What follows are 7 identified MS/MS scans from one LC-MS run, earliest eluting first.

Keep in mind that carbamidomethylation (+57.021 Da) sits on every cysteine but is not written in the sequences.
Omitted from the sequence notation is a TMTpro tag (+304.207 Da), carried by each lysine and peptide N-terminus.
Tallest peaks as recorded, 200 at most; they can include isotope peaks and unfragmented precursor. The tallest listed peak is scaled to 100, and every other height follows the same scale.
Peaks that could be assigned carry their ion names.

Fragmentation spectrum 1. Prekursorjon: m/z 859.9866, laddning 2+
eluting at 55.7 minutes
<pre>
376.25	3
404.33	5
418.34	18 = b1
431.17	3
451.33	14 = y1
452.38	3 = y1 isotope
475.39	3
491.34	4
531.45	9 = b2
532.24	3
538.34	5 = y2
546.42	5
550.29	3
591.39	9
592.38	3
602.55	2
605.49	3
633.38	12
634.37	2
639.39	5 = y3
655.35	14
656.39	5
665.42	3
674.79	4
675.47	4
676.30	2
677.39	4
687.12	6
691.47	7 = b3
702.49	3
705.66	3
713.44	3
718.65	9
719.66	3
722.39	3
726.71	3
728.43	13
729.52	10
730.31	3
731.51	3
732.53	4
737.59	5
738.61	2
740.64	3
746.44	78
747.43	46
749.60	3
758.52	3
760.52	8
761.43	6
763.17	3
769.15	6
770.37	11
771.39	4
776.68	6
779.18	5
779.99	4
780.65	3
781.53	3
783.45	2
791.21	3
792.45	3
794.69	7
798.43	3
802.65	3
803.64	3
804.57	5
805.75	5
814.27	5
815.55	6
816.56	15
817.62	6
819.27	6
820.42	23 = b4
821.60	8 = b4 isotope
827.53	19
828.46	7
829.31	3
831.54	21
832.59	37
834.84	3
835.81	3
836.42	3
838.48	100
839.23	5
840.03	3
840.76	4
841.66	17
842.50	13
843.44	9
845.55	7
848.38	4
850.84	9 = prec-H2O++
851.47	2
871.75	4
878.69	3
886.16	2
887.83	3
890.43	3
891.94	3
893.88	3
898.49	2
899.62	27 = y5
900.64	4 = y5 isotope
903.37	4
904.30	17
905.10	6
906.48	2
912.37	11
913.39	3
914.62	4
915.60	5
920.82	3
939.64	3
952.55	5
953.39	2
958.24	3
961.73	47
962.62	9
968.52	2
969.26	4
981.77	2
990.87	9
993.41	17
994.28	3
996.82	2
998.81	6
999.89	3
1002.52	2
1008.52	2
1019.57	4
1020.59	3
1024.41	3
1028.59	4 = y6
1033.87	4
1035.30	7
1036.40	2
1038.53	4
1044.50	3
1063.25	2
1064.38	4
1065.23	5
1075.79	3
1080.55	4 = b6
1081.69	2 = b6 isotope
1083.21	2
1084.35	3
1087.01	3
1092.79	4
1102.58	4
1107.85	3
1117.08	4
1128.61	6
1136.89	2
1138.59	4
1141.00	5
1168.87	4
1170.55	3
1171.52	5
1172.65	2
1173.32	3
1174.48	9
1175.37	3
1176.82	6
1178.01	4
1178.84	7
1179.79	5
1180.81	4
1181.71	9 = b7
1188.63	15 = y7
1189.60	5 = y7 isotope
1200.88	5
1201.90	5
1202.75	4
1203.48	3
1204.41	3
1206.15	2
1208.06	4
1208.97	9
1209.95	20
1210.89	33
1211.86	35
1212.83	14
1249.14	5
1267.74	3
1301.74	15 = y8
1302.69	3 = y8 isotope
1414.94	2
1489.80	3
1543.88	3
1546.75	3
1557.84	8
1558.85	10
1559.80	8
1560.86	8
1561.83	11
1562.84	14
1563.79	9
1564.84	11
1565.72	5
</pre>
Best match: LICEPYTSK, probability 0.90
Formula: C65[13C]14H129N13[15N]4O22S | Monoisotopic mass: 1717.9570 Da | Backbone bonds with an ion: 7 of 8 | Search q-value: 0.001 | From protein: Prominin-1 (PROM1, O43490)

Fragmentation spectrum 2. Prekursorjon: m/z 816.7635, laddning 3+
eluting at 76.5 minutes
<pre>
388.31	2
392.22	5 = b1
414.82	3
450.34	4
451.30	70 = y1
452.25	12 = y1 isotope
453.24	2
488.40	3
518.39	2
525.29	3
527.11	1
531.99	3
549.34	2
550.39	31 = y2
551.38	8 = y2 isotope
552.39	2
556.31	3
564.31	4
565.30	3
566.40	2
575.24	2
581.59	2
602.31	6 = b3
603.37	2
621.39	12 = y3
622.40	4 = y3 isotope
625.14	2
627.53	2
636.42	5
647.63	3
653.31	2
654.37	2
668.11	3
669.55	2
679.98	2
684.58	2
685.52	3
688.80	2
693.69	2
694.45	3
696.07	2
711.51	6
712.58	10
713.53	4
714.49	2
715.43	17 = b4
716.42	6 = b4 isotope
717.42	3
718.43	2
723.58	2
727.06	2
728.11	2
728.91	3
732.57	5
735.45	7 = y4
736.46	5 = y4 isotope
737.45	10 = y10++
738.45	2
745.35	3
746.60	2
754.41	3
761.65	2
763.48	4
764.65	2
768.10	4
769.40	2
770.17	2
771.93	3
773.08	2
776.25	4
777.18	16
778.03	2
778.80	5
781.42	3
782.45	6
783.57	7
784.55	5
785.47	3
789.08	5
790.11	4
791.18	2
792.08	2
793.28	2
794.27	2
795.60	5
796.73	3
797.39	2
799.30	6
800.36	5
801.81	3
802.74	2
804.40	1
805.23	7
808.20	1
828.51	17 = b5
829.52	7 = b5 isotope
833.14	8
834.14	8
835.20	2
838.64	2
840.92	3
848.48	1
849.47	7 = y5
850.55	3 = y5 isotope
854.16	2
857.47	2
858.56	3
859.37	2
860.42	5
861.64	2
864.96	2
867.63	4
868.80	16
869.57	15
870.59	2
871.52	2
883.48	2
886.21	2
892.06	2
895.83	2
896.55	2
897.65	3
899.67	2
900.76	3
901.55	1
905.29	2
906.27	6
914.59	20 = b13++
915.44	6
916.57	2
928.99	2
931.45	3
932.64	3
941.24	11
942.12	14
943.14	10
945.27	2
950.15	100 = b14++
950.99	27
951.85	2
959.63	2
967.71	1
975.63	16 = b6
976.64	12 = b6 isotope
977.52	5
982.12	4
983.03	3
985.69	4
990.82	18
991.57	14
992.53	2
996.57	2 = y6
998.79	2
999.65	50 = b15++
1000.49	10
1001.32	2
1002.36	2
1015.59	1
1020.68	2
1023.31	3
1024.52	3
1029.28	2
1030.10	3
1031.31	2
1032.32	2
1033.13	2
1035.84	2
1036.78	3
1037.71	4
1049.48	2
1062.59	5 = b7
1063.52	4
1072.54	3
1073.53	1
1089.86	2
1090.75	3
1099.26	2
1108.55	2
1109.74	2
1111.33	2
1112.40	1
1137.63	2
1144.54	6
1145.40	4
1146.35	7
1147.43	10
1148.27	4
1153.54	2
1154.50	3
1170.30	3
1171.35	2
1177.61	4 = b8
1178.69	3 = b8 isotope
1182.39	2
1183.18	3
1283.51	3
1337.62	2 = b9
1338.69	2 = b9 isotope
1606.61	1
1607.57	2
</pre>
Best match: SPLIIFSDCDM[+15.9949]NNAVK, probability 0.99
Formula: C94[13C]14H176N22[15N]4O33S2 | Monoisotopic mass: 2447.2686 Da | Backbone bonds with an ion: 14 of 15 | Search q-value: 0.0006 | From protein: 4-trimethylaminobutyraldehyde dehydrogenase (ALDH9A1, P49189)

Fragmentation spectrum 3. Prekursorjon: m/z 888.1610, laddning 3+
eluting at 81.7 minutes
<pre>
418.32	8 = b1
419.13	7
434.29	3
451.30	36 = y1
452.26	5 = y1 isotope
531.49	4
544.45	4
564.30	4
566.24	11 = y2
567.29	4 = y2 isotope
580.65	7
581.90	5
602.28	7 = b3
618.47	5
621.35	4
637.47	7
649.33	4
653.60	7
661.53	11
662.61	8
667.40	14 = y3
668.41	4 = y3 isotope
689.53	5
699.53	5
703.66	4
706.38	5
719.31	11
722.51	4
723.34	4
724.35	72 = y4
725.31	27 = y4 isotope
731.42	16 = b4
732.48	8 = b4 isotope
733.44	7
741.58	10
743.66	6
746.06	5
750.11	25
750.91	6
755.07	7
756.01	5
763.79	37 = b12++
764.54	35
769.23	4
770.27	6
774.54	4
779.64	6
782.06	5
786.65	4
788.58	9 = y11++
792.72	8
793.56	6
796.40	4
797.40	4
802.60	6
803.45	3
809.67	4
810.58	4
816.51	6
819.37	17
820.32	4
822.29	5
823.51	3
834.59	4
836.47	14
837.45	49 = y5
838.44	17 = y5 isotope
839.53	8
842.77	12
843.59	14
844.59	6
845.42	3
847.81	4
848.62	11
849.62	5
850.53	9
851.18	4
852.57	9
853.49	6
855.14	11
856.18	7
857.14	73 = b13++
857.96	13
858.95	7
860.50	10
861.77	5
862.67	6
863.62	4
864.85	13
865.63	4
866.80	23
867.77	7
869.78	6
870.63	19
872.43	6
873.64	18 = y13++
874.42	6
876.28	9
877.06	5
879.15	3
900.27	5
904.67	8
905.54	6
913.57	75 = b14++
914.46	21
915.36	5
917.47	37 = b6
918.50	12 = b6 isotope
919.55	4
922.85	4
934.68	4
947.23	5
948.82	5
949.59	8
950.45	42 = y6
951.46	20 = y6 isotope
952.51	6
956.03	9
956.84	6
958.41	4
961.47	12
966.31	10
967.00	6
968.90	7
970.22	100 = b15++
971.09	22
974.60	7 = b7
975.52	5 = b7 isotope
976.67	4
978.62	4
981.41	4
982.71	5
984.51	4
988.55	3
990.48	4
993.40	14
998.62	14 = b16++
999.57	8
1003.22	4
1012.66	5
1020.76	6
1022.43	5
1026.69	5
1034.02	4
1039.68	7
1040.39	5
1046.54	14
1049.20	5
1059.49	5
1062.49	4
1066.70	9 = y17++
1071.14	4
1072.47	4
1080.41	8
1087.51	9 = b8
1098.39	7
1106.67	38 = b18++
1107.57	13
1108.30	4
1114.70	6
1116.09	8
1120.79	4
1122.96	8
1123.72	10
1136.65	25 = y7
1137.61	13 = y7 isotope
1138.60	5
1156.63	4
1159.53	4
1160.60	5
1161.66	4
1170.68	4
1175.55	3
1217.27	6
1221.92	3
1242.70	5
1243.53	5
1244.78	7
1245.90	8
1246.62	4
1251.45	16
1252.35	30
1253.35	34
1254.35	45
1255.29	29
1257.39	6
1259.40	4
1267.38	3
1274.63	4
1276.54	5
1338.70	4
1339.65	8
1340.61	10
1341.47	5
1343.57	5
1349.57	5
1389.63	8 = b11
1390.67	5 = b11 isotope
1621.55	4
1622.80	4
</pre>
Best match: ILAEADGLSTNHWLIGTDK, probability 0.99
Formula: C107[13C]14H194N26[15N]4O36 | Monoisotopic mass: 2661.4623 Da | Backbone bonds with an ion: 15 of 18 | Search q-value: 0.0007 | From protein: N-acetyl-D-glucosamine kinase (NAGK, Q9UJ70)

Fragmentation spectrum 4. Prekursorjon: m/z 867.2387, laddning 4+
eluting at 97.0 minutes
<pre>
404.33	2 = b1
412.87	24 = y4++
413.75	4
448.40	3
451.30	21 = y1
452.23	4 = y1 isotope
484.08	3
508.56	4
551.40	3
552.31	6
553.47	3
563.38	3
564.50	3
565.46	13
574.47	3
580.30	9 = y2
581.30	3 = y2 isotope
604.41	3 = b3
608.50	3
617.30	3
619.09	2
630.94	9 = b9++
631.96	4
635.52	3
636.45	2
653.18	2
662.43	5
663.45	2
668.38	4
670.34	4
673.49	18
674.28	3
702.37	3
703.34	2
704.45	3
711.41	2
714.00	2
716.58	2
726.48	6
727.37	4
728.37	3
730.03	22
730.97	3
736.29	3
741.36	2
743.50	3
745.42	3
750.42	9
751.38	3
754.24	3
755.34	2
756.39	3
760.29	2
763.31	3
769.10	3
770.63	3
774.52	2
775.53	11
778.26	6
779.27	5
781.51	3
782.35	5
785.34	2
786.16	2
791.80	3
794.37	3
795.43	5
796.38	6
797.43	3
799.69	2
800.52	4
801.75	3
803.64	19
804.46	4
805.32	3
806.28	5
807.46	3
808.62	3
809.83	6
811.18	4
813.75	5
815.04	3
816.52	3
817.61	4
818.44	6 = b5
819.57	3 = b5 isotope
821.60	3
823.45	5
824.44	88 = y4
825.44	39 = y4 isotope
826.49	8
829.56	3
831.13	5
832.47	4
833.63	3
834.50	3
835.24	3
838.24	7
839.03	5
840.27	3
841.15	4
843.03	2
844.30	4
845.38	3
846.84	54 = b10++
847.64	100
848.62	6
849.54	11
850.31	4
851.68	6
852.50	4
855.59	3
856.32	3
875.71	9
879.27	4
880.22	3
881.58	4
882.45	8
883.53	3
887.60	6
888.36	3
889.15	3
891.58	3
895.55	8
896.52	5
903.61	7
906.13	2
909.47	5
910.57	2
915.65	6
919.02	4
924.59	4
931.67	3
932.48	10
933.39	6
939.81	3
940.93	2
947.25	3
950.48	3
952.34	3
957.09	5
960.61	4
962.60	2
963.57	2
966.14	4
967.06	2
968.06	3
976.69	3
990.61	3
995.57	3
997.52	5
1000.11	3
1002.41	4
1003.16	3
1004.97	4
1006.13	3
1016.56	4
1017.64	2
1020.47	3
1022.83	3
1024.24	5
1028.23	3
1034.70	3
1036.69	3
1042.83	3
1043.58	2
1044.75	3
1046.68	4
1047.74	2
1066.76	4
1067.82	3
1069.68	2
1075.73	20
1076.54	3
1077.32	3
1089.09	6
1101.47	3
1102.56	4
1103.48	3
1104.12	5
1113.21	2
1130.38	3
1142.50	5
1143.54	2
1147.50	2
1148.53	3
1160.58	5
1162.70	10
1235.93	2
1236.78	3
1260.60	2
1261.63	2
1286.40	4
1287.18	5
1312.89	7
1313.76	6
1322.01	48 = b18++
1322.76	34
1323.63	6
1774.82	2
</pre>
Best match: VLSVDESIIKPEQEFFTAPFEK, probability 0.99
Formula: C143[13C]21H256N28[15N]6O46 | Monoisotopic mass: 3464.9265 Da | Backbone bonds with an ion: 8 of 21 | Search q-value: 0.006 | From protein: Anoctamin-6 (ANO6, Q4KMQ2)

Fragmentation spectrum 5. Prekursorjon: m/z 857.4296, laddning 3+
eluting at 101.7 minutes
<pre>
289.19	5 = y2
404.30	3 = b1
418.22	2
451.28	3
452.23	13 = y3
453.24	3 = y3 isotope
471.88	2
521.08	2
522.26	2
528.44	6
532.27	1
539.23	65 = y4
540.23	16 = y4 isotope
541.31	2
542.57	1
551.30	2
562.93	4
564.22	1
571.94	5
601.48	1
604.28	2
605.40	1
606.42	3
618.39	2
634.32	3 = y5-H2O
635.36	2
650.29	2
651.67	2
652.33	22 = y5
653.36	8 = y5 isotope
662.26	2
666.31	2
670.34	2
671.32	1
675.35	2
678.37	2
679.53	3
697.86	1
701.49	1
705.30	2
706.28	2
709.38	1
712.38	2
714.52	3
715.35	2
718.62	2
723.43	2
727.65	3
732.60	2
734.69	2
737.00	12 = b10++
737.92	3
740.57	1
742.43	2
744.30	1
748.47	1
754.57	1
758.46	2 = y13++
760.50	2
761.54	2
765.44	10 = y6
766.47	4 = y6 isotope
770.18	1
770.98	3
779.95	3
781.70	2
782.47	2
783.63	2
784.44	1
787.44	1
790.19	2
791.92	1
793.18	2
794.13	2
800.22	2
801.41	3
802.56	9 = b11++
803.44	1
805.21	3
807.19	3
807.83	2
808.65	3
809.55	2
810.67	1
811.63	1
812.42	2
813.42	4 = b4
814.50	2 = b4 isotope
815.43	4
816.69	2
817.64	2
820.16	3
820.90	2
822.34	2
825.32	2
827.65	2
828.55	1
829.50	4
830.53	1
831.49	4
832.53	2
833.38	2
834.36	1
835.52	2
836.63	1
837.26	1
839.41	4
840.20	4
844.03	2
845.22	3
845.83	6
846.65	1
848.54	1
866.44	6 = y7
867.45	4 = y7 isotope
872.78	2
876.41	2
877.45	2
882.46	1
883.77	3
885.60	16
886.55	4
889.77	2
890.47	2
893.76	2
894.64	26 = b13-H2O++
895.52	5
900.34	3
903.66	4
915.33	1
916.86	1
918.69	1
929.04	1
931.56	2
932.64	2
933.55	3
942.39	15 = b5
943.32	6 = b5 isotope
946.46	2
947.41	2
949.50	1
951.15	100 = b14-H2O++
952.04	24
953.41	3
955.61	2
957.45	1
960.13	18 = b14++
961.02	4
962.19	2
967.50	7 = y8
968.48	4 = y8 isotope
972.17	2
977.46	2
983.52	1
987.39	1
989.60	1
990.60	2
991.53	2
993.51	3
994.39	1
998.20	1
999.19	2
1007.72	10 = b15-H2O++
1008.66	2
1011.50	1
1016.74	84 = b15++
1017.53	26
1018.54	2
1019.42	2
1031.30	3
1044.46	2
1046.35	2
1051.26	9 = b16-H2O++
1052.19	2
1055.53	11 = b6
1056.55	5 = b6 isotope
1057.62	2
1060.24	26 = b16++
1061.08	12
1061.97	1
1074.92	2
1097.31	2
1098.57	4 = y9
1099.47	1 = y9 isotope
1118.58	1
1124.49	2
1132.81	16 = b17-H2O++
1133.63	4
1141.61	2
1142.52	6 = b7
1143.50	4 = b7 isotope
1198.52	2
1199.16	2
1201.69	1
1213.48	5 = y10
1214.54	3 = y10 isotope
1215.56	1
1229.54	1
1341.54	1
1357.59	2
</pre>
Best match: VFDFELSSQDMTTLLSYNR, probability 0.99
Formula: C108[13C]7H177N25[15N]2O37S | Monoisotopic mass: 2569.2695 Da | Backbone bonds with an ion: 14 of 18 | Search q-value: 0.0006 | From protein: Aldo-keto reductase family 1 member B1 (AKR1B1, P15121)

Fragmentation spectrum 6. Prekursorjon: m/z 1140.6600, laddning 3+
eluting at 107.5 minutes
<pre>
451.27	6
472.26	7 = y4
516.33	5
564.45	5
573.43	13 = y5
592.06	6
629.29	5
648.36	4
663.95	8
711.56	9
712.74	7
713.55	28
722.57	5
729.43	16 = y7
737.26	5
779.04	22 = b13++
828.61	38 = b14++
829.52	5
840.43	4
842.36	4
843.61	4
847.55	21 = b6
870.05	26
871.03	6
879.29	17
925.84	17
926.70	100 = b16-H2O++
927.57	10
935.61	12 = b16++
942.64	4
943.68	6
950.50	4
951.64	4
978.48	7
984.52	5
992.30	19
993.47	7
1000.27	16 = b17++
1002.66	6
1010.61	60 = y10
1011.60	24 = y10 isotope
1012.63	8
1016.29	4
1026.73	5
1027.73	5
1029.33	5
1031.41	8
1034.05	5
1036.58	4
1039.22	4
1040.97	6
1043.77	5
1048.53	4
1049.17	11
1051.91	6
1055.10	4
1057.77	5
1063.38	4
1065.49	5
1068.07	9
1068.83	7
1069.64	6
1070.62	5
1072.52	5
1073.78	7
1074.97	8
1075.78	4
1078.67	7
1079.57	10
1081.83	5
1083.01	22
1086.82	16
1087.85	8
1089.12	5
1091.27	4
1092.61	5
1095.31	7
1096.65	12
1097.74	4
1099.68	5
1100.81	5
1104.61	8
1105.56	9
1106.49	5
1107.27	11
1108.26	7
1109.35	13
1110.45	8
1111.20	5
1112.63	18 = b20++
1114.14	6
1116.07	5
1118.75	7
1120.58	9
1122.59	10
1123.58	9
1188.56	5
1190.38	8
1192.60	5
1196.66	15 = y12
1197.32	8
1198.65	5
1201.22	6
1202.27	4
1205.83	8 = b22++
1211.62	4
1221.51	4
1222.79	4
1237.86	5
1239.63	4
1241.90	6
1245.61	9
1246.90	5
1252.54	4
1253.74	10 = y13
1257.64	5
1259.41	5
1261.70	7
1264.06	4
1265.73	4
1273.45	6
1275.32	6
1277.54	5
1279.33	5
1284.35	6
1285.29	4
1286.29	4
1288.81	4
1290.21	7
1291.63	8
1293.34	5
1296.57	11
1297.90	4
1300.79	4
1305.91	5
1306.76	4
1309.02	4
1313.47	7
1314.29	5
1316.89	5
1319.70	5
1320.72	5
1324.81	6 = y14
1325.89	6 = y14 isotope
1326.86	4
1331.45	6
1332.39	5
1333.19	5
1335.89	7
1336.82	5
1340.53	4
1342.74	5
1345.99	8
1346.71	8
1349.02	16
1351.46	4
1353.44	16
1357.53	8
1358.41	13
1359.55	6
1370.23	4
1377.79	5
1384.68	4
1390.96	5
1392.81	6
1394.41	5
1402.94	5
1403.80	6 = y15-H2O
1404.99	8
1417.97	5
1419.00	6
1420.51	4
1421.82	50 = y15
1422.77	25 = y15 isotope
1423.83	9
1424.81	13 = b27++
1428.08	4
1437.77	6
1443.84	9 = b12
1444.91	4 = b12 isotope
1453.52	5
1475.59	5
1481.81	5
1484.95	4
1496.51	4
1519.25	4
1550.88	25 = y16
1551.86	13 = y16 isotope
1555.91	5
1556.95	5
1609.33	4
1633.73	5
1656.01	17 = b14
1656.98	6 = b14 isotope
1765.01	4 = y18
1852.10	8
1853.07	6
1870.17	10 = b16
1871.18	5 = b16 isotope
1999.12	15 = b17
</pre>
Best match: VLGSSVPLEASVLVTIEPAGSVPALGVTPTVR, probability 0.90
Formula: C148[13C]7H264N36[15N]2O47 | Monoisotopic mass: 3418.9612 Da | Backbone bonds with an ion: 13 of 31 | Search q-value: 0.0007 | From protein: Basement membrane-specific heparan sulfate proteoglycan core protein (HSPG2, P98160)

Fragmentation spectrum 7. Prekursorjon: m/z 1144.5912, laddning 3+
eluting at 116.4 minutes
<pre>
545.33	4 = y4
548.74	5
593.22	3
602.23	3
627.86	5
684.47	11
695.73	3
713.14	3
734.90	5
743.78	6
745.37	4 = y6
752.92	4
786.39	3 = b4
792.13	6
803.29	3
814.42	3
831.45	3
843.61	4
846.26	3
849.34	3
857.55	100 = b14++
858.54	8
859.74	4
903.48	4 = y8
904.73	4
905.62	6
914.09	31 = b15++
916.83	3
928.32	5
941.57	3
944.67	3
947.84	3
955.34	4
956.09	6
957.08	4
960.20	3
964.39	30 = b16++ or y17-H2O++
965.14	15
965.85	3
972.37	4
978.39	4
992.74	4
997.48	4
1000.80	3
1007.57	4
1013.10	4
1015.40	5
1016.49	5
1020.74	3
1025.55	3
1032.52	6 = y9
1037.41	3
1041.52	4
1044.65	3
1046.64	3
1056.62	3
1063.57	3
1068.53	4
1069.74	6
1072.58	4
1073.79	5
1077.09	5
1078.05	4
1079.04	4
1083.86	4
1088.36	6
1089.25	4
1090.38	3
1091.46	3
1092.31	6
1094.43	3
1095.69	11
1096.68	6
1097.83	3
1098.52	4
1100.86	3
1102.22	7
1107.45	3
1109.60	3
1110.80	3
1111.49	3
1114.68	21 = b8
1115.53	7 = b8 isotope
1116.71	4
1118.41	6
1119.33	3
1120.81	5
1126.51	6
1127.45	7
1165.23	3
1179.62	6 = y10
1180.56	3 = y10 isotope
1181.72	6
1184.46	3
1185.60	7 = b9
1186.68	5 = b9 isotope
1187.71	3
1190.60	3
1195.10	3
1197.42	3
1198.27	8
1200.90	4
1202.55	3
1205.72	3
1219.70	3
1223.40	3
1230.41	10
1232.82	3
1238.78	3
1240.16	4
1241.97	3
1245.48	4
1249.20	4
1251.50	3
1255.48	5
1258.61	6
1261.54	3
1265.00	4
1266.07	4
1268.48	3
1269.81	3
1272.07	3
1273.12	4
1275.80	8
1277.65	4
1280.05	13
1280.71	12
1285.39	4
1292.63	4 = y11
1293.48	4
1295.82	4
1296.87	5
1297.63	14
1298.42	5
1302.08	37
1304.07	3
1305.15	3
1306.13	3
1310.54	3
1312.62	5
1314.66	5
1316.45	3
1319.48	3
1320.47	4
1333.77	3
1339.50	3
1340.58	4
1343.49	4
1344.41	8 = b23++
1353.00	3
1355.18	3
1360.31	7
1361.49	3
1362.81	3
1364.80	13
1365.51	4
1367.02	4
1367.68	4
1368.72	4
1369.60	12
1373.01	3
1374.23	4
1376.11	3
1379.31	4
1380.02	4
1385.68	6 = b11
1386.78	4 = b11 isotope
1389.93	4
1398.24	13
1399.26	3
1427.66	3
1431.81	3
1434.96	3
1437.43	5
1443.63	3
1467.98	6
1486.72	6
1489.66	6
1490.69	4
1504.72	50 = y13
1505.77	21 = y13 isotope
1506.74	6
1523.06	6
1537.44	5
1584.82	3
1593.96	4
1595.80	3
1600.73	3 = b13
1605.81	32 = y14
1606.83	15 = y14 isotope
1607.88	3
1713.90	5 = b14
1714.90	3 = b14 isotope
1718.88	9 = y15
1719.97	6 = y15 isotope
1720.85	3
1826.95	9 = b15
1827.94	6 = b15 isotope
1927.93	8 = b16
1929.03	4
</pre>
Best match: SAYCAASVASLTNIITPDLFEGTAEWIAR, probability 0.90
Formula: C147[13C]7H240N36[15N]2O48S | Monoisotopic mass: 3430.7403 Da | Backbone bonds with an ion: 14 of 28 | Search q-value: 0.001 | From protein: Protein farnesyltransferase subunit beta (FNTB, P49356)

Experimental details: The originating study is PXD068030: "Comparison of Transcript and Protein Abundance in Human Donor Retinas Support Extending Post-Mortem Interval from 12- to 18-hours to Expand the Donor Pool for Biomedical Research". The sample was obtained from Homo sapiens. The study tested whether extending the post-mortem interval from 12 to 18 hours changes transcript and protein abundance in human donor retinas. Paired eyes from 7 donors were used: the right eye retina was preserved at 12 hours and the left eye at 18 hours. Proteins were measured by TMTpro 16-plex quantitative proteomics, with all samples in one multiplex split into high-pH fractions. Retina punches were lysed in SDS/TEAB by bead beating and sonication, then S-Trap trypsin digested and TMTpro 16-plex labelled. The mixture was split into 20 online high-pH fractions, then run on low-pH 140-min RP LC on an Orbitrap Eclipse with SPS-MS3. Sample details: material: retina (macular punch inferior to fovea); mixed in multiplex: post-mortem interval 12 h and 18 h, 7 donors; fraction: high pH fraction 31% acetonitrile. The protease used was trypsin. Spectra from Orbitrap Eclipse, fragmentation method CID. Fragment tolerance: 0.5 m/z.